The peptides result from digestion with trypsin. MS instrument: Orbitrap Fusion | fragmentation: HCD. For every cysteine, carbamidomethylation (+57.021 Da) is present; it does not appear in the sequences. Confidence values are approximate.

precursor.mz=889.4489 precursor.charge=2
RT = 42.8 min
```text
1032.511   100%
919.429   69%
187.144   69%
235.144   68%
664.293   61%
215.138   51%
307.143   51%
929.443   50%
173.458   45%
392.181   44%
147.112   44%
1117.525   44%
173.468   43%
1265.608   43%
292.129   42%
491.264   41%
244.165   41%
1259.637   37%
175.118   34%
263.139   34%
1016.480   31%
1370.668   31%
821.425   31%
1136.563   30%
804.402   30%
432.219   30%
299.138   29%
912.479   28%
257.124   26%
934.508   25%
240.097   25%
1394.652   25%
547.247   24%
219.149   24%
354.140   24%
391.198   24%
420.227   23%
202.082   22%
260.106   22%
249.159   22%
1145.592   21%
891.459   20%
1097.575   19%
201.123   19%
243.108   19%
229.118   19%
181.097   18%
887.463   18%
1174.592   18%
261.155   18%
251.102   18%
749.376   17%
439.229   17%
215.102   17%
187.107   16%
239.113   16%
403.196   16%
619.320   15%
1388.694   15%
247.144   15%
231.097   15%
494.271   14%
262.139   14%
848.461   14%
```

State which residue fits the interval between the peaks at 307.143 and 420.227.
The separation is 113.084, consistent with leucine or isoleucine (L/I) at residue mass 113.084.

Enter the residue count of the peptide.
Number of residues: 15.

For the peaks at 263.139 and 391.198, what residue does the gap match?
The match is glutamine (Q): gap 128.059, residue mass 128.059.

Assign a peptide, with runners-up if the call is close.
VYQQNIIDNAQALCK
Certainty: 99%
Alternatives: none

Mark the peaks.
147.112,y1
235.144,a2
263.139,b2
307.143,y2
391.198,b3
403.196,y3-17
420.227,y3
491.264,y4
619.320,y5
749.376,y13-18(2+)
804.402,y7
919.429,y8
1032.511,y9
1145.592,y10
1259.637,y11
1370.668,y12-17

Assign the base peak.
The annotation at m/z 1032.511 is y9, which stands for the last 9 residues (IDNAQALCK), charge 1+.

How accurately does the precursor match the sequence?
The calculated m/z comes out at 889.4487, for an error of +0.2 ppm.

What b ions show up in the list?
b2 and b3.

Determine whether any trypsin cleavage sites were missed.
Zero missed sites.